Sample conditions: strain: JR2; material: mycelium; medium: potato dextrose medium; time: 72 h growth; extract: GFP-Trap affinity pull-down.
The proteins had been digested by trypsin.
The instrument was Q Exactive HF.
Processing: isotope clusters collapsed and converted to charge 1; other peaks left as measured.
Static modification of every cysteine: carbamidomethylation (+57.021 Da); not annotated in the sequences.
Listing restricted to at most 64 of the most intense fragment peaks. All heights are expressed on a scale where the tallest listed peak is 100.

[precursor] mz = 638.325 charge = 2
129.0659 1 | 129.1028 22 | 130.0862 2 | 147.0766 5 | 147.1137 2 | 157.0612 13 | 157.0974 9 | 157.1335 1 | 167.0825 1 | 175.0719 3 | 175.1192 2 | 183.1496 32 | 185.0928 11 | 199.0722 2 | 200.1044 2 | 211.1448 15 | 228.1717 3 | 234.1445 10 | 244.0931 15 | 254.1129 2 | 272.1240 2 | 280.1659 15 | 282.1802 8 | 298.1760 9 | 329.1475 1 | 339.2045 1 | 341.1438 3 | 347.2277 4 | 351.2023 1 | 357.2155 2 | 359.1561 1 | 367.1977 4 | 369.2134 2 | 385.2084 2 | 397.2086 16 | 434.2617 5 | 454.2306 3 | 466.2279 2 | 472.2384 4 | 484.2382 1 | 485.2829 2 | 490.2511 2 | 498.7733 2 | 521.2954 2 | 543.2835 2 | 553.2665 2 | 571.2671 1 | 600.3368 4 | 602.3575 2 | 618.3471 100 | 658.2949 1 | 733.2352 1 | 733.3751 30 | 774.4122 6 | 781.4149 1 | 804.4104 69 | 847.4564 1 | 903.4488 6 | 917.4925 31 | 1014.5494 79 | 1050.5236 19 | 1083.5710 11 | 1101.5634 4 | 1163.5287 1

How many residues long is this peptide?
Residues: 13.

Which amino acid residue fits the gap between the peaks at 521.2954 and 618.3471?
That is a gap of 97.0517, so it matches proline (P) (residue mass 97.0528).

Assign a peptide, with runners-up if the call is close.
#1 SSSPLADPSSLSK	confident

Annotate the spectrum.
mz,ion
129.1028,y1-18
130.0862,y1-17
147.0766,a2
147.1137,y1
157.0612,b2-18
157.0974,SP-28 internal
167.0825,SP-18 internal
175.0719,b2
183.1496,PL-28 internal
185.0928,SP internal
211.1448,PL internal
234.1445,y2
244.0931,b3-18
254.1129,SSP-18 internal
272.1240,SSP internal
280.1659,SPL-18 internal
282.1802,PLA internal
298.1760,SPL internal
341.1438,b4-18
347.2277,y3
359.1561,b4
369.2134,SPLA internal
385.2084,SSPL internal
397.2086,PLAD internal
434.2617,y4
454.2306,b5-18
472.2384,b5
498.7733,y10-18(2+)
521.2954,y5
543.2835,b6
600.3368,y6-18
618.3471,y6
658.2949,b7
733.3751,y7
804.4104,y8
917.4925,y9
1014.5494,y10
1083.5710,y11-18
1101.5634,y11

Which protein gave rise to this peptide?
Proteasome subunit alpha type (BJF96_g337, A0A2J8E143), residues 51 to 63.

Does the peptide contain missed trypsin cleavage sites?
No missed cleavages.